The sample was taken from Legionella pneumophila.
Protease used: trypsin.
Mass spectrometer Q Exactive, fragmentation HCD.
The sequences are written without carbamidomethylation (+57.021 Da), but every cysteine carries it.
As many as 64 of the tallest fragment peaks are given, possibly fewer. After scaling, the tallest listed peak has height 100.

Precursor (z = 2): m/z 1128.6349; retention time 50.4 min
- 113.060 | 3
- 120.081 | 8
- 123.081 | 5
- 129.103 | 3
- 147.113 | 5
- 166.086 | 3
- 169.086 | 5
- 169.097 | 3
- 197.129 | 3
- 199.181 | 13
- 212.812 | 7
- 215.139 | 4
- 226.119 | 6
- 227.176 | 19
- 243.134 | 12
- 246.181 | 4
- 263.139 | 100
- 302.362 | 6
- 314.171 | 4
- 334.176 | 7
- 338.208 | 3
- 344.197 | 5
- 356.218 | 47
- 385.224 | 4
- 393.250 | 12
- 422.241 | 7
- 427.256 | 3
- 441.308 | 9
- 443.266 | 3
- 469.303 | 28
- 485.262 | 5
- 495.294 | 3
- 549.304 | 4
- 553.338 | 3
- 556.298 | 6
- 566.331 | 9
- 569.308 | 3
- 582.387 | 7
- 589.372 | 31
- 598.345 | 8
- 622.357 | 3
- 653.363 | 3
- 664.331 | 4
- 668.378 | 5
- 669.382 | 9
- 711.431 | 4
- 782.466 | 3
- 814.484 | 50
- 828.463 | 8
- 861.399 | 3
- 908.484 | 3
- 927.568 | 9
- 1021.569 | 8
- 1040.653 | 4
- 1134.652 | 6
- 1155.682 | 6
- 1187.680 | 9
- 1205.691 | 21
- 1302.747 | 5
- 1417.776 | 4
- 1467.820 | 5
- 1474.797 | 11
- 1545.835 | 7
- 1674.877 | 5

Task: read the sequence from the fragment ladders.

The precursor m/z of 1128.6349 at charge 2+ translates to a neutral mass of 2255.255 Da.

From a start of water plus a proton (19.018), the y ions read from the C-terminal end:
y1 147.113: +128.095 = K
y2 246.181: +99.068 = V
y3 393.250: +147.069 = F
y5 589.372: +196.122 = maybe P + V; order not shown
y7 814.484: +225.112 = maybe P + Q; order not shown
y8 927.568: +113.084 = L/I
y9 1040.653: +113.085 = L/I
y10 1155.682: +115.029 = D
y11 1302.747: +147.065 = F
y12 1417.776: +115.029 = D
y13 1474.797: +57.021 = G
y14 1545.835: +71.038 = A
y15 1674.877: +129.042 = E
Remaining mass between the last y ion and MH+: 581.39 = a gap, left open

Start at 1.007 (a proton) and follow the b series from the N-terminus:
b2 227.176: +226.169 = perhaps L/I + L/I
b3 356.218: +129.042 = E
b4 469.303: +113.085 = L/I
b5 582.387: +113.084 = L/I
b6 711.431: +129.044 = E
b7 782.466: +71.035 = A

These steps get as far as {226.169}ELLEAGDFDLL{225.112}{196.122}FVK, leaving the gaps open. L is written for L/I.

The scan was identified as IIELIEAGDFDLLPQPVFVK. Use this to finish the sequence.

- II: calculated 226.168, observed 226.169
- PQ: calculated 225.111, observed 225.112
- PV: calculated 196.121, observed 196.122
Whole peptide: calculated 2255.245 Da, measured 2255.255.

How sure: confident
Fragment assignments: F immonium 120.081 | y1-18 129.103 | y1 147.113 | PV internal 197.129 | a2 199.181 | IE-28 internal 215.139 | PQ internal 226.119 | b2 227.176 | IE internal 243.134 | y2 246.181 | IEA internal 314.171 | b3-18 338.208 | PVF internal 344.197 | b3 356.218 | y3 393.250 | PQPV internal 422.241 | LIEA internal 427.256 | a4 441.308 | PVFV internal 443.266 | b4 469.303 | ELIE internal 485.262 | PQPVF internal 569.308 | b5 582.387 | y5 589.372 | PQPVFV internal 668.378 | b6 711.431 | b7 782.466 | y7 814.484 | y8 927.568 | y9 1040.653 | y10 1155.682 | y11 1302.747 | y12 1417.776 | y13 1474.797 | y14 1545.835 | y15 1674.877